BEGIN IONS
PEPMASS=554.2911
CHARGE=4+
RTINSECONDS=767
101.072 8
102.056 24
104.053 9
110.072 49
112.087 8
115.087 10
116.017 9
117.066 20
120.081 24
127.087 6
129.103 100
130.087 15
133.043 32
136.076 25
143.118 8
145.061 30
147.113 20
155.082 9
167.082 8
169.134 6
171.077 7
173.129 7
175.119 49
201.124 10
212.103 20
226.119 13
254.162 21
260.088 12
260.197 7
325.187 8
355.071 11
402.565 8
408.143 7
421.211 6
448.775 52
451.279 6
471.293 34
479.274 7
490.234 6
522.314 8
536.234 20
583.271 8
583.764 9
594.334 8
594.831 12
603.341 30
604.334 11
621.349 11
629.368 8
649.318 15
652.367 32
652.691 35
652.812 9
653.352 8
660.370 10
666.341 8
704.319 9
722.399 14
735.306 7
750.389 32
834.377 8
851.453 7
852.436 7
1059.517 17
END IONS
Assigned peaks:
175.119 → y1
448.775 → y7 2+
603.341 → y10 2+
402.565 → y10 3+
851.453 → y15 2+
145.061 → b2
260.088 → b3
629.368 → y5-NH3
594.334 → y10-H2O 2+
594.831 → y10-NH3 2+
117.066 → a2
479.274 → PRPQ internal
621.349 → PRPQAA internal
101.072 → immonium Q
102.056 → immonium E
110.072 → immonium H
112.087 → immonium R-NH3
Peptide: SGDPRPQAAEPPDHLTITRR
Estimated confidence: 0.90
PTMs: none
Intensity explained: 32%
Observed mass: 2213.135 Da
Order not fixed by the main ion series: S1-G2, P4-R5, P6-E10, P11-D13, H14-R19

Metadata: This sample is of Homo sapiens origin. Experimental condition: strain: primary human umbilical vein endothelial cells (HUVEC); material: cells; extract: nuclear protein fraction; treatment: untreated control; method: Q Exactive, data-dependent label-free. Enzyme: trypsin. Fragmentation was carried out by HCD.